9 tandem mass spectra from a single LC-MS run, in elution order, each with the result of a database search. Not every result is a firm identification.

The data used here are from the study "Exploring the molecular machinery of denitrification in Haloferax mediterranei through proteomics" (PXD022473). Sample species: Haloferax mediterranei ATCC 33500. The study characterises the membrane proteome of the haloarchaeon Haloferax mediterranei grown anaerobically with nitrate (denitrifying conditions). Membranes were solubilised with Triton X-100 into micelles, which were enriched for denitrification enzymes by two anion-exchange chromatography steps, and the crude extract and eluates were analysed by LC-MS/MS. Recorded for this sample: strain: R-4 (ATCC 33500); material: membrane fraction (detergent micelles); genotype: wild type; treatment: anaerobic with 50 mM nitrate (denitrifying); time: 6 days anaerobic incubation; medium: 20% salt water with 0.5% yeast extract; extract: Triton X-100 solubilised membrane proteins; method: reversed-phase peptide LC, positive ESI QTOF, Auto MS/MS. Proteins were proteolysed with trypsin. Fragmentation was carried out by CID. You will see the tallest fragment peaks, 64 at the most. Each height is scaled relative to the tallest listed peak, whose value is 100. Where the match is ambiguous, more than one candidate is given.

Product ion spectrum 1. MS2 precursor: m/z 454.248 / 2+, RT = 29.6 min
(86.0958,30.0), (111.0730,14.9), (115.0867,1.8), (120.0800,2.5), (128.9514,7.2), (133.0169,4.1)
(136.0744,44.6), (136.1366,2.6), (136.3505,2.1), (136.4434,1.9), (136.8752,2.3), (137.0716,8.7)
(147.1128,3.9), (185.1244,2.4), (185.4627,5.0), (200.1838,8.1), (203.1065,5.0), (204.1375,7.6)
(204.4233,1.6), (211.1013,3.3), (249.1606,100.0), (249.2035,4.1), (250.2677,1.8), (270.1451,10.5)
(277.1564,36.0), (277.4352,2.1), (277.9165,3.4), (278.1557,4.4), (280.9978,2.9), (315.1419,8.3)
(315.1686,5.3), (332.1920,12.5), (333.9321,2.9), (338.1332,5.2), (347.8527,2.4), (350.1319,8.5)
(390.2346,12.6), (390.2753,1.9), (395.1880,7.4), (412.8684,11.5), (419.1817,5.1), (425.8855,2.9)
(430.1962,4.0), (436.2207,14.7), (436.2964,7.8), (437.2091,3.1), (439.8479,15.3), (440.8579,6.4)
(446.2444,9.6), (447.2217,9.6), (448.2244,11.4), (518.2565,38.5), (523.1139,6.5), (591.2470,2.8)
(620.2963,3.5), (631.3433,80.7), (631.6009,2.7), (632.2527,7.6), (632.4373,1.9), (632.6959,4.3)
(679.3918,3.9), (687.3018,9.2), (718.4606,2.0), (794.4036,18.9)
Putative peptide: LYLADQGK
Probability correct: 99%
Ions assigned: 249.1606 [a2]; 631.3433 [y6]; 136.0744 [Imm-Y]; 518.2565 [y5]; 277.1564 [b2]; 86.0958 [Imm-L/I]; 794.4036 [y7]; 390.2346 [b3]; 332.1920 [y3]; 447.2217 [y4]; 204.1375 [y2]; 315.1686 [y3-17]; 430.1962 [y4-17]; 147.1128 [y1]

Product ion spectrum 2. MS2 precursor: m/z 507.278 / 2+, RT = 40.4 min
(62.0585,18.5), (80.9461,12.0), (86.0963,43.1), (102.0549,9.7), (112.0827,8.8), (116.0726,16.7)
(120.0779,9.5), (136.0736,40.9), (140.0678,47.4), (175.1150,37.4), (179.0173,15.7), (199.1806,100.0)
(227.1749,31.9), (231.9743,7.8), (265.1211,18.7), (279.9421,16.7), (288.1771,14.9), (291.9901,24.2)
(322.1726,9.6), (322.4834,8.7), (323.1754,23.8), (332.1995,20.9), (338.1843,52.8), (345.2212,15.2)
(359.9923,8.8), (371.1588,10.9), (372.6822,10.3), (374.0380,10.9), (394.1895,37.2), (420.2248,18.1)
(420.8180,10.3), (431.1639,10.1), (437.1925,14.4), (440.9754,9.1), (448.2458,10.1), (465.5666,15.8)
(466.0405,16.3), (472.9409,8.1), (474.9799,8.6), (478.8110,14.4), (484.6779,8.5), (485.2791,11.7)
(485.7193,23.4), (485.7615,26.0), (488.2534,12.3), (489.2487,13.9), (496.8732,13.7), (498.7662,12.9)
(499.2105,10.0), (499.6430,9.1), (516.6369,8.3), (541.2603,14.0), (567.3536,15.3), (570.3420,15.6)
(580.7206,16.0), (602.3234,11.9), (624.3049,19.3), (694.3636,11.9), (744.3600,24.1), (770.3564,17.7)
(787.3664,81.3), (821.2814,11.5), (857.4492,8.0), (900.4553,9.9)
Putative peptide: LLYK[Carbamyl]DYR
Probability correct: 90%
Ions assigned: 199.1806 [a2]; 787.3664 [y5]; 338.1843 [y2]; 86.0963 [Imm-L/I]; 136.0736 [Imm-Y]; 394.1895 [y5^2+]; 227.1749 [b2]; 624.3049 [y4]; 420.2248 [b6^2+]; 770.3564 [y5-17]; 498.7662 [precursor-17^2+]; 900.4553 [y6]

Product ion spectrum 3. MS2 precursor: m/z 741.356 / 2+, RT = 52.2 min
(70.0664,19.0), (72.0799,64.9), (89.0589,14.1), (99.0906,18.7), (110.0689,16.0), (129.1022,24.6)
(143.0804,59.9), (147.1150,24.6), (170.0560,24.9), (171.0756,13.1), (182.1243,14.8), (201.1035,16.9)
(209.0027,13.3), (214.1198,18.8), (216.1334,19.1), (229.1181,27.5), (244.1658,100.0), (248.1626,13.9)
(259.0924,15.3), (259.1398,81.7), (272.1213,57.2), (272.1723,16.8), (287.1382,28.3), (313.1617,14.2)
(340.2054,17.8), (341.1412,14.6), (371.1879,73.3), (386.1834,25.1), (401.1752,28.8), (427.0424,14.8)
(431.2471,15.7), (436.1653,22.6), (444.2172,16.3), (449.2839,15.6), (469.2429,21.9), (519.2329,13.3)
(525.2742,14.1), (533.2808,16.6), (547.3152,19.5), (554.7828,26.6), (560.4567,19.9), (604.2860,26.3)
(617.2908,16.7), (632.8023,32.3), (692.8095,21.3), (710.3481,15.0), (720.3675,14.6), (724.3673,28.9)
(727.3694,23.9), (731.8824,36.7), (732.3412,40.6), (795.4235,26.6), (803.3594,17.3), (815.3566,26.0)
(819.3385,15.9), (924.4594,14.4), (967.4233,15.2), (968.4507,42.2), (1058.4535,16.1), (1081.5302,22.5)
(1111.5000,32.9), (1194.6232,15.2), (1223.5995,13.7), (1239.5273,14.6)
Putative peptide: [Carbamyl]-VEVGSDQGPYYPK
Probability correct: 90%
Ions assigned: 244.1658 [y2]; 371.1879 [b3]; 72.0799 [Imm-V]; 143.0804 [b1]; 272.1213 [b2]; 732.3412 [precursor-18^2+]; 1111.5000 [y10]; 724.3673 [y6]; 815.3566 [b8]; 129.1022 [y1-18]; 147.1150 [y1]; 70.0664 [Imm-P]; 1058.4535 [b10-17]; 519.2329 [y9-17^2+]

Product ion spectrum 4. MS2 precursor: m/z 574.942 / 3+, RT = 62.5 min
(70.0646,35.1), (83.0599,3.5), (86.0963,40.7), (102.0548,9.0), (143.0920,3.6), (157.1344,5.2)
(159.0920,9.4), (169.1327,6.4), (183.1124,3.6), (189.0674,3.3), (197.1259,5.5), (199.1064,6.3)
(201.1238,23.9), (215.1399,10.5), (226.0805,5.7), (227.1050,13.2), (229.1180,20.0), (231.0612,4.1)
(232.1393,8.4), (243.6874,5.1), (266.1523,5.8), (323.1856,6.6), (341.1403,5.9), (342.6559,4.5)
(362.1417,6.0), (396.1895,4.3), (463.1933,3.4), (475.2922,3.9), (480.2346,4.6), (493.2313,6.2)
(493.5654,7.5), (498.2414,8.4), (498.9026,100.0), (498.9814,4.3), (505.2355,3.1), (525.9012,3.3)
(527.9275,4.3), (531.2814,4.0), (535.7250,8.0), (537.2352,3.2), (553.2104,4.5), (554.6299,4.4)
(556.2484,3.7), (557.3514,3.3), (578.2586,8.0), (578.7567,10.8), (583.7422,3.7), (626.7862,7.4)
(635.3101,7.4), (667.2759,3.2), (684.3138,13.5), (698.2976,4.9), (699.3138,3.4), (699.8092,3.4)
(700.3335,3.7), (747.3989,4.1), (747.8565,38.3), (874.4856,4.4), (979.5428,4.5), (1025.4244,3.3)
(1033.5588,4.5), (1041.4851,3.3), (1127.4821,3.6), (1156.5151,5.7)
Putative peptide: LDPQIN[Deamidated]EDIWEHGR
Probability correct: 90%
Also possible: LDPQ[Deamidated]INEDIWEHGR, 5%
The doubt is over which residue is modified.
Ions assigned (first sequence): 498.9026 [y12^3+]; 86.0963 [Imm-L/I]; 747.8565 [y12^2+]; 70.0646 [Imm-P]; 201.1238 [a2]; 229.1180 [b2]; 684.3138 [y5]; 578.7567 [y9^2+]; 159.0920 [Imm-W]; 102.0548 [Imm-E]; 232.1393 [y2]; 498.2414 [y4]; 626.7862 [y10-17^2+]; 1156.5151 [y9]; 698.2976 [internal PQIN[Deamidated]ED]; 480.2346 [y4-18]; 699.3138 [y11^2+]; 699.8092 [y11^2+ M+1]; 1041.4851 [y8]

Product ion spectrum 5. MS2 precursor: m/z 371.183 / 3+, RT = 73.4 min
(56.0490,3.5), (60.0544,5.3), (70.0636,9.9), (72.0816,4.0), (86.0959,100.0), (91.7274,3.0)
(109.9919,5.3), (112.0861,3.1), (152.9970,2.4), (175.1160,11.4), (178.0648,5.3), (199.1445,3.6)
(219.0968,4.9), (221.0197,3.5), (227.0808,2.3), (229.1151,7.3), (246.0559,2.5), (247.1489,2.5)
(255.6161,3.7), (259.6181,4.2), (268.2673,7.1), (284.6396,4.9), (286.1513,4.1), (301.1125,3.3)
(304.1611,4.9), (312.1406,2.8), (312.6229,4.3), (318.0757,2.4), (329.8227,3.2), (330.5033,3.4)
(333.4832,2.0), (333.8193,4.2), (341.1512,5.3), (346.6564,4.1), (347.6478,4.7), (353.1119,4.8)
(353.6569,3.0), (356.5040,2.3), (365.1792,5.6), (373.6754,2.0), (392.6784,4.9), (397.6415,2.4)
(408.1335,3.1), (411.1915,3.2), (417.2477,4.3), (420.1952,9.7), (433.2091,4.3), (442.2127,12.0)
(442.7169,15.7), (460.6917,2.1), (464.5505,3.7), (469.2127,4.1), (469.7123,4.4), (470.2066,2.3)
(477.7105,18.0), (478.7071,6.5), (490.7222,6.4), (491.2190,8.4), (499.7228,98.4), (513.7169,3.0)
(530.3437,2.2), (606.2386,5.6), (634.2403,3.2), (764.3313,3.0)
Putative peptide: LDVTDILER plus a calcium ion in place of two protons (+37.947 Da), site not determined
Probability correct: 90%
Ions assigned: 86.0959 [Imm-L/I]; 499.7228 [y8^2+]; 442.2127 [y7^2+]; 175.1160 [y1]; 491.2190 [y8-17^2+]; 229.1151 [b2]; 490.7222 [y8-18^2+]; 365.1792 [precursor-18^3+]; 304.1611 [y2]; 392.6784 [y6^2+]; 417.2477 [y3]; 433.2091 [y7-18^2+]; 286.1513 [y2-18]; 72.0816 [Imm-V]; 112.0861 [Imm-R-17]

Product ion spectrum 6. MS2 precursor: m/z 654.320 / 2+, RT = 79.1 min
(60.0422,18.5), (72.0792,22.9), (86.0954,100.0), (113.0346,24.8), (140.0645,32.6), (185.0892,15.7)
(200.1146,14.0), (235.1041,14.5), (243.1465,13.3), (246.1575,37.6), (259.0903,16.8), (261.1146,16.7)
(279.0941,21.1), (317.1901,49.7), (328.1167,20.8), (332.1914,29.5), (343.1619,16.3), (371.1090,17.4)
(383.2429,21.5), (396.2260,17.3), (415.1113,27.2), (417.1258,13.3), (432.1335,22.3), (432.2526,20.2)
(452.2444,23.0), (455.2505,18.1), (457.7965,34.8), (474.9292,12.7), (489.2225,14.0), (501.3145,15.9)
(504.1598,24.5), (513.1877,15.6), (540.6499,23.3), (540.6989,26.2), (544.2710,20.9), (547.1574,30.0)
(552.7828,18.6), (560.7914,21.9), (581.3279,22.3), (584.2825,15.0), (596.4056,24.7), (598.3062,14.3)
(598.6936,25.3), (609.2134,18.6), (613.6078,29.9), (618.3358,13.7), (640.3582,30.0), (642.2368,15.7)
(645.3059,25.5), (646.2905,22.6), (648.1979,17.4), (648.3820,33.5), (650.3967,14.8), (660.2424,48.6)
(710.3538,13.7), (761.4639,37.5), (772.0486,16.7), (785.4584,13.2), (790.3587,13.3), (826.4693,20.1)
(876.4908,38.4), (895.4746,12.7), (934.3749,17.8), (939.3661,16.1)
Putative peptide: [Carbamyl]-SDGEDLFAIAAR
Probability correct: 90%
Ions assigned: 86.0954 [Imm-L/I]; 317.1901 [y3]; 660.2424 [b6]; 876.4908 [y8]; 246.1575 [y2]; 761.4639 [y7]; 648.3820 [y6]; 547.1574 [b5]; 645.3059 [precursor-18^2+]; 432.1335 [b4]; 501.3145 [y5]; 642.2368 [b6-18]; 417.1258 [internal DGED]

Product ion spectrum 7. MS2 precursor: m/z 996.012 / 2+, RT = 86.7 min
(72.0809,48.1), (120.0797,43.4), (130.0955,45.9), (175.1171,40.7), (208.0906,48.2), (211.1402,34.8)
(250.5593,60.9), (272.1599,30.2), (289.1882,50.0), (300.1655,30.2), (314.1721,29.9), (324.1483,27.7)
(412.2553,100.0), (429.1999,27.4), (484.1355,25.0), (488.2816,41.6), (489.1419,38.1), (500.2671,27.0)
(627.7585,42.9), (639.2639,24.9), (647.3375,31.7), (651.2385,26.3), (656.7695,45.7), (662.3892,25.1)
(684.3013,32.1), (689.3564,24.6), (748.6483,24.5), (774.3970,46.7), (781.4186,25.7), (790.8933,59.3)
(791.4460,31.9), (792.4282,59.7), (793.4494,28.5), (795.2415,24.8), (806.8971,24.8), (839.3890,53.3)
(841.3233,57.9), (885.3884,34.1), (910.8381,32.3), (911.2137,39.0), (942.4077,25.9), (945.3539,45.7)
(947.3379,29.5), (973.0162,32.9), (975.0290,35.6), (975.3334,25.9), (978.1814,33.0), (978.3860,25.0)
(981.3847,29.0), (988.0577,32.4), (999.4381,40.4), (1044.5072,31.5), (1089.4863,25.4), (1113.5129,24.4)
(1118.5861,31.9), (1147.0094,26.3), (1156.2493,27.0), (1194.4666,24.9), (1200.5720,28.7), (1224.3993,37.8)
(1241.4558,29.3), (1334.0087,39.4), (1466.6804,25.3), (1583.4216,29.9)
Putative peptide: [Carbamyl]-ALALLHEEPTNAAELAER
Probability correct: 35%
Ions assigned: 412.2553 [b4]; 488.2816 [y4]; 175.1171 [y1]; 791.4460 [b7]; 1118.5861 [b10]; 1200.5720 [y11]; 500.2671 [b9-18^2+]; 1466.6804 [y13]; 662.3892 [b6]

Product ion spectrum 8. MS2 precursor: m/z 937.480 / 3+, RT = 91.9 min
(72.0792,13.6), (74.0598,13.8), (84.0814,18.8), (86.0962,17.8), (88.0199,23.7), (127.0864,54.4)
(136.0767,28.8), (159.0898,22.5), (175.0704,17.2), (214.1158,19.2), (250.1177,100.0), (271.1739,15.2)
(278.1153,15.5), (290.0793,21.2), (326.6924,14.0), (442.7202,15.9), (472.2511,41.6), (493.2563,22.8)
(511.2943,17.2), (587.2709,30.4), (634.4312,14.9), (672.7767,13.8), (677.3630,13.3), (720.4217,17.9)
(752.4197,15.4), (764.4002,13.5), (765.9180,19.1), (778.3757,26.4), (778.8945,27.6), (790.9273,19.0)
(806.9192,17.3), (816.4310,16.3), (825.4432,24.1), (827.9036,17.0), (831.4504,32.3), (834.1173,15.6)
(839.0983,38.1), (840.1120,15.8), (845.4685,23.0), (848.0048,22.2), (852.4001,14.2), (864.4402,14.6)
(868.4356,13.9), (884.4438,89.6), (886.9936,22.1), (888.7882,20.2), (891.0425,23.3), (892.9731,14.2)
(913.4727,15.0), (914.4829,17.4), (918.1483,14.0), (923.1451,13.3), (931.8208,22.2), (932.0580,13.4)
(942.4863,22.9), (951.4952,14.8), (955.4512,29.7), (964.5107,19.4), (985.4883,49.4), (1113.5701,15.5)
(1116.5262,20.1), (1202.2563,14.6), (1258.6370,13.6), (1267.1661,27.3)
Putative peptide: no confident match

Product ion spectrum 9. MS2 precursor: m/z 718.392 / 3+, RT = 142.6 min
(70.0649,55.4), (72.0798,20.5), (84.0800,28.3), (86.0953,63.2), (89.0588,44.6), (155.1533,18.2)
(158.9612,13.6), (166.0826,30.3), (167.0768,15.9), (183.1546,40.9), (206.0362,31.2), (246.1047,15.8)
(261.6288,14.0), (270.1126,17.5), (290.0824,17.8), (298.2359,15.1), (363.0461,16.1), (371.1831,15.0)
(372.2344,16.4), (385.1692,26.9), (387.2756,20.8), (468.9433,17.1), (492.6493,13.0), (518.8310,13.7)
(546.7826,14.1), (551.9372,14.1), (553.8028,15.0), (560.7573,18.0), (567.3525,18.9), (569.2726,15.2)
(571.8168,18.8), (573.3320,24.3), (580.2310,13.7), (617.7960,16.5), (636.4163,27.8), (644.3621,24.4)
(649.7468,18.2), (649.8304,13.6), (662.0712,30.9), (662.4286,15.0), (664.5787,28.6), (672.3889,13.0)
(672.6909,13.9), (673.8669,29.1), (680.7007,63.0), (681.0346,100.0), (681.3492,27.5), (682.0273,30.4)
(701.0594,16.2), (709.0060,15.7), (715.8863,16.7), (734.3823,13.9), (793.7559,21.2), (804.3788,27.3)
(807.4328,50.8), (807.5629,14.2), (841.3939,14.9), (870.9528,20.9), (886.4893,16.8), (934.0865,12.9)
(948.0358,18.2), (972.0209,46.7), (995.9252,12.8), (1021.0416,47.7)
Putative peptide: LPGDTLMILGTVIYAADLVR plus a sodium ion in place of a proton (+21.982 Da), site not determined
Probability correct: 40%
Ions assigned: 681.0346 [y19^3+ M+1]; 86.0953 [Imm-L/I]; 680.7007 [y19^3+]; 70.0649 [Imm-P]; 807.4328 [y7]; 972.0209 [y18^2+]; 644.3621 [y6]; 573.3320 [y5]; 387.2756 [y3]; 72.0798 [Imm-V]